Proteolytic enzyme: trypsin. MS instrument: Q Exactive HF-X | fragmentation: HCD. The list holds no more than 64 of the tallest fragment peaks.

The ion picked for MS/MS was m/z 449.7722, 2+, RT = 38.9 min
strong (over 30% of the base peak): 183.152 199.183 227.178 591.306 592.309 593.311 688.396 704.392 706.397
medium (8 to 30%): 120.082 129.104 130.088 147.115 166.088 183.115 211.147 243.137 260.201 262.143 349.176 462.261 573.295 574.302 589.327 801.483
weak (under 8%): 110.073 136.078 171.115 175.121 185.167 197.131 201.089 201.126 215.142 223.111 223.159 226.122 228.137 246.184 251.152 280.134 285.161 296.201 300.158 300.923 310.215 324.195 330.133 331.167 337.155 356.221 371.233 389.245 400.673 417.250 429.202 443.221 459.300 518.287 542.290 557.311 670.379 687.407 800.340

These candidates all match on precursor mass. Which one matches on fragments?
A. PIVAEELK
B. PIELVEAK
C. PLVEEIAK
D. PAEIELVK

A
Count the b and y ions that match: 9 for A, 4 for B, 6 for C and 3 for D.

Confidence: firm
Peaks accounted for: 129.104 y(1)-H2O, 130.088 y(1)-NH3, 147.115 y(1), 183.152 a(2), 211.147 b(2), 260.201 y(2), 300.158 internal VAE, 310.215 b(3), 330.133 internal AEE, 371.233 y(3)-H2O, 389.245 y(3), 429.202 internal VAEE, 443.221 internal AEEL, 518.287 y(4), 589.327 y(5), 670.379 y(6)-H2O, 688.396 y(6), 801.483 y(7)